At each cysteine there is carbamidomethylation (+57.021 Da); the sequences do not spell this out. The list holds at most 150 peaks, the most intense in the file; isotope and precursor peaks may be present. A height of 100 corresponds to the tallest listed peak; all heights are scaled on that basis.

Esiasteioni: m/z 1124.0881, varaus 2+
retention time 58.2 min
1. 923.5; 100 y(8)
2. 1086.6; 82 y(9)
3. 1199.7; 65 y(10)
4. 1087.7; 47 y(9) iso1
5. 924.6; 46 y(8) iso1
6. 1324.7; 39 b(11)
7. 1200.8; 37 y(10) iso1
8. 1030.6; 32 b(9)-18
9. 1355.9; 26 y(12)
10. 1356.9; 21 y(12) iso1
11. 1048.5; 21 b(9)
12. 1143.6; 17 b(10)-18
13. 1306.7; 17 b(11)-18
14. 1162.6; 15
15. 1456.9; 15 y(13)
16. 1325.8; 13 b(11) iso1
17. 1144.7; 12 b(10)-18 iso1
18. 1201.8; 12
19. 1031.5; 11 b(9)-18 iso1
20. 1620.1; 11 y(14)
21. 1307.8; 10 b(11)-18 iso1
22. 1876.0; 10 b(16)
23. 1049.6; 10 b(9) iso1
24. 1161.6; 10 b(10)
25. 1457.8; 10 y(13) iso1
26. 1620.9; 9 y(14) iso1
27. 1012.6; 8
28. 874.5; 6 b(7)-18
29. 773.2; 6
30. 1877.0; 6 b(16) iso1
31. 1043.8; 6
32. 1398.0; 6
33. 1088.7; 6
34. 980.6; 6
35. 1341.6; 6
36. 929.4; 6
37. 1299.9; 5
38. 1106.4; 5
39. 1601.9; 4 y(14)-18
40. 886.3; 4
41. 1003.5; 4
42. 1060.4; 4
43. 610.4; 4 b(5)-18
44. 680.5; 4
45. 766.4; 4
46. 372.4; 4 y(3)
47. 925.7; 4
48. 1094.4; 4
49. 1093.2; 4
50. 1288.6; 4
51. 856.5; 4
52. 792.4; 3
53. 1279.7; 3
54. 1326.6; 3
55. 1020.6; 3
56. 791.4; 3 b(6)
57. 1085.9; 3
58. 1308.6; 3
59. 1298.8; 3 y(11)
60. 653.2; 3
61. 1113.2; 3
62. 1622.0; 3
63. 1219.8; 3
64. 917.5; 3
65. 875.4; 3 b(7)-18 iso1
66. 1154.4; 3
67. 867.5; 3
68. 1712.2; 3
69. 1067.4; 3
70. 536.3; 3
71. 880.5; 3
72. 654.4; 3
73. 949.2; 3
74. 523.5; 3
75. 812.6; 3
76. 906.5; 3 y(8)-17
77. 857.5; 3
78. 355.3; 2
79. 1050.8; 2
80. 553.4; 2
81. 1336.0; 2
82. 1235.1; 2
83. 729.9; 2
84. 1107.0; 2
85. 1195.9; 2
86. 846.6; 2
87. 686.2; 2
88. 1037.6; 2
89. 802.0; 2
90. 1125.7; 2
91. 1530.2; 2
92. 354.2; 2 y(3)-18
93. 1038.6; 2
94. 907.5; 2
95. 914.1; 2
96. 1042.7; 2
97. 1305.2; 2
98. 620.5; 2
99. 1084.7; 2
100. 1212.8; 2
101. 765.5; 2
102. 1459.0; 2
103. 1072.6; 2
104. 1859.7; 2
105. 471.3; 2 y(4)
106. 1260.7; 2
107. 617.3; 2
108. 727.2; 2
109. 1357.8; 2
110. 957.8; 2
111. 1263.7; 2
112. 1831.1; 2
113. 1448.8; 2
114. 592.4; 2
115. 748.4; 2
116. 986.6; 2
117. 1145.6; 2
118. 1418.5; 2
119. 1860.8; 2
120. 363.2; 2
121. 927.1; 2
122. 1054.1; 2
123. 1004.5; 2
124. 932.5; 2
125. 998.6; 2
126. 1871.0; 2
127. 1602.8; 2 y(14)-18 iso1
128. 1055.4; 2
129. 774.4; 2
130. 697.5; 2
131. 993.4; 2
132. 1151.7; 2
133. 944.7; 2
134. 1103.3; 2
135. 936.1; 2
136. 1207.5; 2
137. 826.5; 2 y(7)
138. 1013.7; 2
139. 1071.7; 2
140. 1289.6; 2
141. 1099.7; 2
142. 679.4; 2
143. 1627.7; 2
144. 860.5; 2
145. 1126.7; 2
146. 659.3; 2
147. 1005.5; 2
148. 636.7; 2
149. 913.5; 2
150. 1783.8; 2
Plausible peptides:
1) LYTSYYTGVLYPNQLVQPK (almost certain)
Mods: none
Monoisotopic mass: 2246.1623 Da
Share of listed intensity explained: 68%
Source protein: Tetratricopeptide repeat (Tb06.4F7.470, Q585Z1)
Location: 29-47
Protein's organism: Trypanosoma brucei
Measured neutral mass: 2246.162 Da
Residues whose order the peaks leave open: L1-Y5, N13-L15, Q17-K19

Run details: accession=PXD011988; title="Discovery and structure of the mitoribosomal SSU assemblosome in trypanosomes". The specimen is from Trypanosoma brucei brucei TREU927. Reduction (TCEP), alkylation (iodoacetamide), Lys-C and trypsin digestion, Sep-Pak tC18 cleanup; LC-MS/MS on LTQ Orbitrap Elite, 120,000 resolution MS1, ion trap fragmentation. Experimental condition: strain: TREU927; material: affinity-purified mitoribosomal small subunit assembly intermediate. Digestion enzyme: trypsin. The peptides were measured on LTQ Orbitrap Elite. Low-resolution MS/MS; allow 0.5 m/z on fragment masses.